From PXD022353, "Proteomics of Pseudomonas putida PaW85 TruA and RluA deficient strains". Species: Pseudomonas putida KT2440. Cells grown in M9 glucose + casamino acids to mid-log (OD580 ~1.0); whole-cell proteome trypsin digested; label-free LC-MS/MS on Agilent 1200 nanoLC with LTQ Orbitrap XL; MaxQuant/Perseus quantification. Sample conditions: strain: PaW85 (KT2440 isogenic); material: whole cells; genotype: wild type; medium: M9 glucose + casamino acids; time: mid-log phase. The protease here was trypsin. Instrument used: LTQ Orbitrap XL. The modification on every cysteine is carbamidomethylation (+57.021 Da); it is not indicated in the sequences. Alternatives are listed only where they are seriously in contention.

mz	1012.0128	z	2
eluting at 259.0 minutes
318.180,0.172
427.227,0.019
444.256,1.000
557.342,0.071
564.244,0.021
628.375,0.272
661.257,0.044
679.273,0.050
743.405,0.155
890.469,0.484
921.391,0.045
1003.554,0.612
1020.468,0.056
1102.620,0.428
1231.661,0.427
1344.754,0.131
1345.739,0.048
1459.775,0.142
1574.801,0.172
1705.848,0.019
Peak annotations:
  444.26 y4
  557.34 y5
  628.38 y6
  743.41 y7
  890.47 y8
  1003.55 y9
  1102.62 y10
  1231.66 y11
  1344.75 y12
  1459.78 y13
  1574.80 y14
  1705.85 y15
  318.18 b3
  564.24 b5
  679.27 b6
  921.39 b8
  1020.47 b9
  427.23 y4-NH3
  661.26 b6-H2O
Sequences that fit:
1) LGFMDDLEVIFDAIPATR, 99%
Modifications: none
Monoisotopic mass: 2022.0132 Da
Share of listed intensity explained: 99%
Bonds covered: 12 of 17
Protein match: ATP-dependent RNA helicase DeaD (deaD, Q88LR1)
Location: 164-181
Organism: Pseudomonas putida